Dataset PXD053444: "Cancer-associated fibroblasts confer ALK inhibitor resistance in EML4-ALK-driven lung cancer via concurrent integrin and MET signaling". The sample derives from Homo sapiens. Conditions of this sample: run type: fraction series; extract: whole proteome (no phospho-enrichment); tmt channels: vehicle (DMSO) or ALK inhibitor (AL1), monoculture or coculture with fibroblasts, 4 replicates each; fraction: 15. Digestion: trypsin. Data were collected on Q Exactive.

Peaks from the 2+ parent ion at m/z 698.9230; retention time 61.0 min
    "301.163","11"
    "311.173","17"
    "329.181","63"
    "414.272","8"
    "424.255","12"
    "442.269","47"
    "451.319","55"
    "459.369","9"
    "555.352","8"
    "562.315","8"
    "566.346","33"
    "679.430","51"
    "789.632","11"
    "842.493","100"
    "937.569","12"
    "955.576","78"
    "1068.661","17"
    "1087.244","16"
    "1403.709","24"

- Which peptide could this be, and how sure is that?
  NTLIIYLDK(tmtpro)
ID confidence: 99%

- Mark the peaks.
  311.173 b3-H2O | 329.181 b3 | 414.272 a4 | 424.255 b4-H2O | 442.269 b4 | 451.319 y1 | 555.352 b5 | 566.346 y2 | 679.430 y3 | 842.493 y4 | 937.569 y5-H2O | 955.576 y5 | 1068.661 y6

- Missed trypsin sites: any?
  None present.

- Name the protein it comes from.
  Complement C3 (C3, P01024), residues 1442 to 1450; it is shared, with other genes numbering 1.

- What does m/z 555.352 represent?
  m/z 555.352, ion b5, the first 5 residues (NTLII), charge 1+.